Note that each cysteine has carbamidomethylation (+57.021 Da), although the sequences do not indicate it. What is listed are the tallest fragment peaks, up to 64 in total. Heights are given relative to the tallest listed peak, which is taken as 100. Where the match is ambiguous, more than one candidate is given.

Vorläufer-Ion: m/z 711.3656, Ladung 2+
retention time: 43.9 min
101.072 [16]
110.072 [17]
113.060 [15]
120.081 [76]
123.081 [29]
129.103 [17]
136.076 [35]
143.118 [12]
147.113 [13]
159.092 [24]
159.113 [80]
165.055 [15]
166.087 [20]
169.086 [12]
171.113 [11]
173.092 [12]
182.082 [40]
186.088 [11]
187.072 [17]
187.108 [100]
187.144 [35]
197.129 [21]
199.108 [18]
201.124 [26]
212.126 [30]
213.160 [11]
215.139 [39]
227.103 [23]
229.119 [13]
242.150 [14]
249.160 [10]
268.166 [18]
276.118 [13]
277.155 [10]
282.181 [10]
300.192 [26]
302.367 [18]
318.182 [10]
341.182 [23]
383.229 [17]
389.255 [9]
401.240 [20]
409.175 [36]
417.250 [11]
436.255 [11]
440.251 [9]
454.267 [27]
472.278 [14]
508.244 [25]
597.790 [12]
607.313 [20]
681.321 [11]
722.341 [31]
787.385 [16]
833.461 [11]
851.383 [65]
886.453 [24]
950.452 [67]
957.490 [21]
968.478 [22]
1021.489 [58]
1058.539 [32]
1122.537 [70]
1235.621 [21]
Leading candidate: SVITAVEDVVM[Oxidation]DK
Chance of being right: 99%
Chemical formula: C60H104N14O23S | Precursor error: +3.3 ppm | Explained intensity: 62% | Cleavages seen: 10 of 12 | Order not shown by the fragments: S1-V2, M11-D12
Ions assigned:
| m/z | ion |
|---|---|
| 187.108 | b2+ |
| 159.113 | a2+ |
| 1122.537 | y10+ |
| 950.452 | y8+ |
| 851.383 | y7+ |
| 1021.489 | y9+ |
| 215.139 | internal-IT |
| 409.175 | y3+ |
| 187.144 | internal-IT-CO |
| 1058.539 | y10-CH4SO+ |
| 722.341 | y6+ |
| 454.267 | b5-H2O+ |
| 300.192 | b3+ |
| 201.124 | internal-VE-CO |
| 508.244 | y4+ |
| 886.453 | y8-CH4SO+ |
| 1235.621 | y11+ |
| 957.490 | y9-CH4SO+ |
| 197.129 | internal-IT-H2O |
| 607.313 | y5+ |
| 401.240 | b4+ |
| 383.229 | b4-H2O+ |
| 129.103 | y1-H2O+ |
| 787.385 | y7-CH4SO+ |
| 472.278 | b5+ |
| 147.113 | y1+ |
| 229.119 | internal-VE |
| 173.092 | internal-TA |
| 143.118 | internal-AV-CO |
| 171.113 | internal-AV |
| 213.160 | internal-VI |
| 282.181 | b3-H2O+ |

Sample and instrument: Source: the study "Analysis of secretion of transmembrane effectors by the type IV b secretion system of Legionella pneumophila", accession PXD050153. The specimen is from Legionella pneumophila. Digestion protease: trypsin. Spectra were acquired by HCD fragmentation; the instrument was Q Exactive.